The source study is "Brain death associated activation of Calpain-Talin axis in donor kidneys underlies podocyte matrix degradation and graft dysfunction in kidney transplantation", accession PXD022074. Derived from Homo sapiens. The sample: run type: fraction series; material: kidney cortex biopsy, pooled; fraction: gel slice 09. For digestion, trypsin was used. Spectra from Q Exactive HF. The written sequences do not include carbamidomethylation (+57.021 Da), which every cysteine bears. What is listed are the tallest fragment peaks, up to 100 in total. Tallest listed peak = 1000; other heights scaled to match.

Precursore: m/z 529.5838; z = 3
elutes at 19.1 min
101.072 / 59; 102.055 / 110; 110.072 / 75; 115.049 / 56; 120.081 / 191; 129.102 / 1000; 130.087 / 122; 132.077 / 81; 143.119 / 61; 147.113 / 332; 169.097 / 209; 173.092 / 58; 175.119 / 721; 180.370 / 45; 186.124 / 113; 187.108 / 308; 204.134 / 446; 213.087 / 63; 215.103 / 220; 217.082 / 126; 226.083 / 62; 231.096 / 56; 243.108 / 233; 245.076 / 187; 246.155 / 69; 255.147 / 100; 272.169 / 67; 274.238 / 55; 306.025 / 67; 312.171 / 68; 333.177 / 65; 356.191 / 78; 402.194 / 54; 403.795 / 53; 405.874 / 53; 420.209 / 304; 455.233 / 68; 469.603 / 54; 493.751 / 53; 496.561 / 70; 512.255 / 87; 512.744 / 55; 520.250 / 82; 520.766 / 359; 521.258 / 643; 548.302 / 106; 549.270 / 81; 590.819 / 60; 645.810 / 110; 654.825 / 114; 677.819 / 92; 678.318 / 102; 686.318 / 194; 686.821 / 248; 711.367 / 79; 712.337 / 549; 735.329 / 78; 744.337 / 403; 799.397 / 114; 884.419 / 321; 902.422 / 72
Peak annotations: 101.07 [Imm-Q], 102.06 [Imm-E], 129.10 [y1-H2O], 130.09 [y1-NH3], 147.11 [y1], 186.12 [y2-H2O], 187.11 [a2], 204.13 [y2], 215.10 [b2], 333.18 [y3], 356.19 [y6++], 402.19 [y4-H2O], 420.21 [y4], 493.75 [y8++], 496.56 [y12+++], 548.30 [y5], 549.27 [y9-NH3++], 654.83 [y11-CH4SO++], 677.82 [y11-H2O++], 678.32 [y11-H2O++ 13C], 686.82 [y11++], 711.37 [y6], 712.34 [y12-CH4SO++], 735.33 [y12-H2O++], 744.34 [y12++]
Top candidate: VDEEQM[Oxidation]KYKSEGK (confidence 99%)
Modifications: oxidation on M6
Monoisotopic mass: 1585.7294 Da
Precursor mass error: +0.1 ppm
Backbone bonds with an ion: 9 of 12
Protein: X-ray repair cross-complementing protein 5 (XRCC5, P13010)
Observed mass: 1585.730 Da
Residues the ladder does not order: E3-Q5, M6-K7